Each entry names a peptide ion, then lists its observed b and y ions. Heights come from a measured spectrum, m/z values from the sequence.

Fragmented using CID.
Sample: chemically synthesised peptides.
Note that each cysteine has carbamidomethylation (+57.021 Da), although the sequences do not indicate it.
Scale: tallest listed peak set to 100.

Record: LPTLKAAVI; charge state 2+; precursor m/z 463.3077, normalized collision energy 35
132.102	2	y1
211.144	12	b2
231.170	3	y2
312.192	3	b3
358.239	4	y7^2
397.760	18	b8^2
406.766	100	y8^2
425.276	3	b4
501.340	7	y5
553.371	3	b5
614.424	6	y6
624.408	1	b6
695.445	6	b7
715.471	28	y7
794.513	30	b8
812.524	7	y8

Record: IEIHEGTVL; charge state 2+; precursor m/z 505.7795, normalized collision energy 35
231.170	16	y2
243.134	29	b2
332.218	1	y3
356.218	3	b3
389.239	2	y4
390.698	4	b7^2
440.232	71	b8^2
449.237	2	y8^2
493.277	11	b4
518.282	4	y5
622.320	6	b5
655.341	9	y6
679.341	4	b6
768.425	62	y7
780.389	45	b7
879.457	100	b8
897.468	9	y8

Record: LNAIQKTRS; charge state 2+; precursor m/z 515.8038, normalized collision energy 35
228.134	33	b2
262.151	9	y2
299.171	57	b3
310.180	2	y5^2
363.199	34	y3
366.722	8	y6^2
385.232	3	b7^2
402.240	81	y7^2
412.255	10	b4
459.262	72	y8^2
463.283	80	b8^2
491.294	40	y4
540.314	6	b5
619.352	100	y5
668.409	4	b6
732.436	45	y6
769.457	6	b7
803.473	45	y7
917.516	3	y8

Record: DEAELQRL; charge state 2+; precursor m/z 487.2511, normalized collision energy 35
245.077	76	b2
288.203	41	y2
316.114	33	b3
365.216	11	y6^2
416.262	66	y3
421.704	100	b7^2
429.738	4	y7^2
445.157	50	b4
529.346	88	y4
558.241	35	b5
658.388	59	y5
686.299	18	b6
729.425	100	y6
842.400	15	b7